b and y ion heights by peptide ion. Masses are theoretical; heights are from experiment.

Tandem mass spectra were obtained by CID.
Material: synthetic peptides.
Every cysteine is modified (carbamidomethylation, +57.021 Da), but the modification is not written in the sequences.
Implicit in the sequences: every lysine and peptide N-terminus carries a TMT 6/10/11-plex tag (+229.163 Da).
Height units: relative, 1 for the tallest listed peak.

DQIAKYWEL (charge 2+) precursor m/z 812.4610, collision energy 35
(345.197, 0.10) "b1"
(473.256, 0.09) "b2"
(507.821, 0.20) "b5^2+"
(586.340, 0.08) "b3"
(589.353, 0.32) "b6^2+"
(610.287, 0.02) "y4"
(657.377, 0.06) "b4"
(682.392, 0.38) "b7^2+"
(746.914, 1.00) "b8^2+"
(967.545, 0.06) "y5"
(1014.635, 0.03) "b5"
(1038.582, 0.14) "y6"
(1151.666, 0.06) "y7"
(1177.698, 0.02) "b6"
(1279.725, 0.09) "y8"

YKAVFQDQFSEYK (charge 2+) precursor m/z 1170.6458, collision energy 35
(376.276, 0.09) "y1"
(393.234, 0.01) "b1"
(539.339, 0.20) "y2"
(655.879, 0.05) "b7^2+"
(668.382, 0.08) "y3"
(719.908, 0.04) "b8^2+"
(750.491, 0.20) "b2"
(755.414, 0.17) "y4"
(793.443, 0.08) "b9^2+"
(821.529, 0.20) "b3"
(836.959, 0.03) "b10^2+"
(901.480, 0.11) "b11^2+"
(902.482, 0.14) "y5"
(920.597, 0.31) "b4"
(974.533, 0.16) "y12^2+"
(983.012, 0.03) "b12^2+"
(1030.541, 0.59) "y6"
(1067.665, 0.16) "b5"
(1145.568, 0.16) "y7"
(1195.724, 0.15) "b6"
(1273.626, 0.10) "y8"
(1310.751, 1.00) "b7"
(1420.695, 0.35) "y9"
(1438.809, 0.10) "b8"
(1519.763, 0.14) "y10"
(1585.878, 0.15) "b9"
(1590.800, 0.18) "y11"
(1672.910, 0.04) "b10"
(1801.953, 0.18) "b11"
(1948.058, 0.04) "y12"
(1965.016, 0.13) "b12"

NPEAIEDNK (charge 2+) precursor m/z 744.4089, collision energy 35
(344.213, 0.45) "b1"
(367.698, 0.03) "y4^2+"
(376.276, 0.31) "y1"
(441.266, 0.03) "b2"
(459.758, 0.02) "y6^2+"
(490.319, 0.85) "y2"
(570.308, 0.27) "b3"
(572.806, 0.05) "y8^2+"
(605.346, 0.26) "y3"
(641.346, 0.23) "b4"
(734.388, 0.19) "y4"
(754.430, 0.09) "b5"
(847.472, 0.16) "y5"
(883.472, 0.16) "b6"
(918.509, 0.37) "y6"
(998.499, 0.95) "b7"
(1047.552, 0.08) "y7"
(1112.542, 0.15) "b8"
(1144.605, 1.00) "y8"

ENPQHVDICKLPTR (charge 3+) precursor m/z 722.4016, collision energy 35
(359.213, 0.06) "b1"
(373.219, 0.05) "y3"
(418.217, 0.11) "b5^2+"
(422.284, 0.01) "y5^2+"
(467.751, 0.07) "b6^2+"
(473.256, 0.14) "b2"
(486.303, 0.04) "y4"
(502.300, 0.02) "y6^2+"
(525.264, 0.14) "b7^2+"
(558.842, 1.00) "y7^2+"
(570.308, 0.02) "b3"
(581.806, 0.04) "b8^2+"
(616.355, 0.06) "y8^2+"
(661.822, 0.02) "b9^2+"
(665.889, 0.06) "y9^2+"
(698.367, 0.19) "b4"
(734.419, 0.08) "y10^2+"
(798.448, 0.02) "y11^2+"
(835.426, 0.07) "b5"
(840.451, 0.10) "b10^2+"
(843.561, 0.04) "y5"
(846.974, 0.32) "y12^2+"
(896.993, 0.17) "b11^2+"
(903.996, 0.17) "y13^2+"
(934.494, 0.04) "b6"
(996.043, 0.14) "b13^2+"
(1003.592, 0.21) "y6"
(1049.521, 0.40) "b7"
(1116.676, 0.05) "y7"
(1162.605, 0.01) "b8"
(1231.703, 0.10) "y8"
(1330.771, 0.03) "y9"
(1467.830, 0.01) "y10"

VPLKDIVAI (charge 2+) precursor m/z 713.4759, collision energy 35
(302.207, 0.02) "y3"
(329.239, 0.34) "b1"
(444.292, 0.02) "y6^2+"
(448.820, 0.05) "b4^2+"
(506.334, 1.00) "b5^2+"
(539.375, 0.01) "b3"
(549.360, 0.06) "y8^2+"
(562.876, 0.50) "b6^2+"
(612.410, 0.71) "b7^2+"
(647.929, 0.62) "b8^2+"
(887.576, 0.02) "y6"
(896.633, 0.04) "b4"
(1000.660, 0.01) "y7"
(1011.660, 0.01) "b5"
(1097.713, 0.70) "y8"
(1124.744, 0.01) "b6"

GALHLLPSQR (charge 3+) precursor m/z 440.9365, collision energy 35
(175.119, 0.02) "y1"
(244.135, 0.03) "y4^2+"
(304.690, 0.61) "b4^2+"
(358.229, 0.06) "b2"
(361.232, 1.00) "b5^2+"
(390.210, 0.02) "y3"
(417.774, 0.46) "b6^2+"
(425.748, 0.05) "y7^2+"
(471.313, 0.19) "b3"
(487.262, 0.76) "y4"
(509.816, 0.01) "b8^2+"
(573.845, 0.02) "b9^2+"
(600.346, 0.24) "y5"
(608.372, 0.11) "b4"
(713.430, 0.12) "y6"
(721.456, 0.01) "b5"
(834.540, 0.01) "b6"

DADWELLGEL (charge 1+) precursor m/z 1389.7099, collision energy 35
(416.234, 0.02) "b2"
(531.261, 0.46) "b3"
(717.341, 0.18) "b4"
(846.383, 0.76) "b5"
(959.467, 1.00) "b6"
(1045.520, 0.01) "y9"
(1072.551, 0.97) "b7"
(1129.573, 0.41) "b8"
(1258.615, 0.94) "b9"